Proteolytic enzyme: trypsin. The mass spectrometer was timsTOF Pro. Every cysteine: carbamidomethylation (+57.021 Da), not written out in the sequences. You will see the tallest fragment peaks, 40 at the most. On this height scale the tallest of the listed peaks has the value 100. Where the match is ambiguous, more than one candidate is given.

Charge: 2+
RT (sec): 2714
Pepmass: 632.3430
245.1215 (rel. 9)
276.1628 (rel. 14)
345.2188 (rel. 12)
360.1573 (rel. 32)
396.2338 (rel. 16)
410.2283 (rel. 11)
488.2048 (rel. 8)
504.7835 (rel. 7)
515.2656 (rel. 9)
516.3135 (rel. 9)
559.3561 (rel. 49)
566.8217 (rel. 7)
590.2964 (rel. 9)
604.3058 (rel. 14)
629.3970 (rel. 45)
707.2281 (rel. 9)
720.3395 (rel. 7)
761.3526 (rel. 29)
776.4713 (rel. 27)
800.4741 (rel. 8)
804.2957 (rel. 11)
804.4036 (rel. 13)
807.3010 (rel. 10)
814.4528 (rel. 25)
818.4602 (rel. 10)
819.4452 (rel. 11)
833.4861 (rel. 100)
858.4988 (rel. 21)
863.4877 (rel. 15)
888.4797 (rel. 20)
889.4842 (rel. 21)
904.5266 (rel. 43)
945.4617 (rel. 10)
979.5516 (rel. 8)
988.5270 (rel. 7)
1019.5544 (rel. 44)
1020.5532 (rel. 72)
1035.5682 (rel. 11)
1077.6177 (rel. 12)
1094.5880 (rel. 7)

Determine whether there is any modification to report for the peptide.
No.

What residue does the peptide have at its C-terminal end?
The residue is arginine (R).

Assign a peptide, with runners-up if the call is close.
{"MLDAGFLELVR": "secure"}

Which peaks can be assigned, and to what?
516.3135 y4, 629.3970 y5, 776.4713 y6, 833.4861 y7, 904.5266 y8, 1019.5544 y9, 566.8217 y10++, 360.1573 b3

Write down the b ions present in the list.
b3.

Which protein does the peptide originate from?
Glucoamylase (CCNA_02365, A0A0H3C8W2), residues 576 to 586.